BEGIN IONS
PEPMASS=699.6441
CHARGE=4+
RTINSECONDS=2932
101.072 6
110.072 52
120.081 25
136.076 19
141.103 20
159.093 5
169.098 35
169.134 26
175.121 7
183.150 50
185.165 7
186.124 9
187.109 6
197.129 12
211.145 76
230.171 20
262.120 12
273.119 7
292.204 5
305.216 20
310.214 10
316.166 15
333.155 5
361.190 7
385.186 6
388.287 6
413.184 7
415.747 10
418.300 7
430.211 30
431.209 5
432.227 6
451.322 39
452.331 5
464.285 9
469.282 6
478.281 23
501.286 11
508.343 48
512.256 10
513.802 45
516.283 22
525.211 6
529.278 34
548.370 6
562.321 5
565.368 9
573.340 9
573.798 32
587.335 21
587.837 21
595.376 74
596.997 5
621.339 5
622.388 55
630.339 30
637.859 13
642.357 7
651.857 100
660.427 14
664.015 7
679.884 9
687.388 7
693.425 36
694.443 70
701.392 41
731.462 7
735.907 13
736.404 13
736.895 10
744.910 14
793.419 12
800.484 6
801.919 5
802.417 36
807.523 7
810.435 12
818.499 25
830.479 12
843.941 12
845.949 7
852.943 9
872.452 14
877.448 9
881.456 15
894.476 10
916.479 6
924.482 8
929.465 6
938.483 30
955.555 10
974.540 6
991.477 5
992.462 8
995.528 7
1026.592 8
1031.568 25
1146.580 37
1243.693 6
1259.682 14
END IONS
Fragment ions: 651.857 b9++ | 595.376 y3+ | 694.443 y4+ | 110.072 imm(H) | 508.343 y2+ | 513.802 b7++ | 701.392 b10++ | 451.322 y1+ | 802.417 b12++ | 169.098 VS-H2O internal | 938.483 b15++ | 120.081 imm(F) | 818.499 b5+ | 478.281 b6++ | 587.837 b8++ isotope | 587.335 b8++ | 305.216 intact tag | 881.456 b14++ | 744.910 b11++ | 660.427 b3+ | 872.452 b14-H2O++ | 736.404 b11-H2O++ isotope | 735.907 b11-H2O++ | 843.941 b13-H2O++ | 793.419 y20+++ | 955.555 b6+ | 852.943 b13++ | 1026.592 b7+ | 731.462 b4+ | 807.523 y5+ | 418.300 b1+ | 273.119 TGN internal | 929.465 b15-H2O++ | 469.282 b6-H2O++ | 187.109 VS internal | 800.484 b5-H2O+
Candidates:
1) (tmtpro)-LLEASHAFEVSDTGNLIVSGK(tmtpro) | 0.99
PTMs: a TMTpro tag on the N-terminus and a TMTpro tag on K21
Elemental formula: C112[13C]14H205N27[15N]4O39
Explained intensity: 50%
Bonds covered: 19 of 20
From protein: Fatty acid synthase (Fasn, P19096)
Residues: 937-957

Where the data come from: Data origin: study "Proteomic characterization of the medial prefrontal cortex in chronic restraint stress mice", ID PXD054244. Sampled organism(s): Mus musculus. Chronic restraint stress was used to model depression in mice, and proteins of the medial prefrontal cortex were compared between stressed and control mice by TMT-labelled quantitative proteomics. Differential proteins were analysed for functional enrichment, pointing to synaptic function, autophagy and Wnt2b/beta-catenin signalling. Experimental condition: material: medial prefrontal cortex. The protein sample was treated with trypsin for digestion. The spectra were recorded on Orbitrap Fusion Lumos.